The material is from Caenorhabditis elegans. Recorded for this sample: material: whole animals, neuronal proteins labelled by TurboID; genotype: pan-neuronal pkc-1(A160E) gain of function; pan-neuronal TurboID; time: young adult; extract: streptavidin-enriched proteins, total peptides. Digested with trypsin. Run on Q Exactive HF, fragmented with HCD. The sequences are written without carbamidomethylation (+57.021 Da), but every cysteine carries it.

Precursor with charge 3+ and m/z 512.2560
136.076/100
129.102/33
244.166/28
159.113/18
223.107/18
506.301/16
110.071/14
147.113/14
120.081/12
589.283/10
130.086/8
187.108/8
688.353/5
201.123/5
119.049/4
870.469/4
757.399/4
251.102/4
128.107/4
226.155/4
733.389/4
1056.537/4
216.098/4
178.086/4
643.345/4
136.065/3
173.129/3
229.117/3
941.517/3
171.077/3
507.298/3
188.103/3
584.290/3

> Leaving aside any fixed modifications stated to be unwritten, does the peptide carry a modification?
No, there is none to report.

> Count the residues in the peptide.
Residue count: 13.

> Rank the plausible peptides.
YSVEDALNHPYVK
Conf.: confident
Not ruled out: none

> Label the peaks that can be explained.
immonium H (110.07); y(1)-H2O (129.10); y(1)-NH3 (130.09); immonium Y (136.08); y(1) (147.11); internal SV-CO (159.11); internal SV (187.11); internal VE-CO (201.12); a(2) (223.11); internal VE (229.12); b(2) (251.10); y(4) (506.30); y(10)-H2O^2 (584.29); y(5) (643.35); y(6) (757.40); y(7) (870.47); y(8) (941.52); y(9) (1056.54)

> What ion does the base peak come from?
m/z 136.076: immonium Y, the immonium ion of tyrosine.